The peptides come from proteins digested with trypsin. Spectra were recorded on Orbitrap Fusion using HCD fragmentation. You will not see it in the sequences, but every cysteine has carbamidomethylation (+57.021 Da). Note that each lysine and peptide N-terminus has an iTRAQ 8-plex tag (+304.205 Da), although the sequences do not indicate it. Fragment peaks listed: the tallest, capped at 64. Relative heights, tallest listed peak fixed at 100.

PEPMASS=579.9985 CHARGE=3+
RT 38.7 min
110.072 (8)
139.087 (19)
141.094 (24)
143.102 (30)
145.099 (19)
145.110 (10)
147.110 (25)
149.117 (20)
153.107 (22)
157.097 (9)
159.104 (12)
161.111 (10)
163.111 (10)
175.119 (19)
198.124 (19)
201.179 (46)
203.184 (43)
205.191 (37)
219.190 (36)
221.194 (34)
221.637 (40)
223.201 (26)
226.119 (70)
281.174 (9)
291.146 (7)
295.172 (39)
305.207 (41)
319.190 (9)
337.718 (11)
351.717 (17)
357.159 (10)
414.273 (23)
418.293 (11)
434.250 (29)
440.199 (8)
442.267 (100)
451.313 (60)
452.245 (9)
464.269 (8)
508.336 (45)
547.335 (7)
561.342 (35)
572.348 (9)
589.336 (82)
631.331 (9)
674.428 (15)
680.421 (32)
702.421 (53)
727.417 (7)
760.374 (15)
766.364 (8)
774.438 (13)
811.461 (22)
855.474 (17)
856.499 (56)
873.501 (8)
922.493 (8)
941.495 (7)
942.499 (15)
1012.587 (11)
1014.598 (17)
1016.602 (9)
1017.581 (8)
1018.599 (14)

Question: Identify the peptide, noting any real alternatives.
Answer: HFIPQMTAGK - 0.99

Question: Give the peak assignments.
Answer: 451.31 is y1, 508.34 is y2, 680.42 is y4, 811.46 is y5, 442.27 is b1, 221.64 is b1^2, 589.34 is b2, 295.17 is b2^2, 702.42 is b3, 351.72 is b3^2, 464.27 is b5^2, 922.49 is y6-17, 414.27 is a1, 561.34 is a2, 674.43 is a3, 357.16 is int(PQM), 110.07 is imm(H)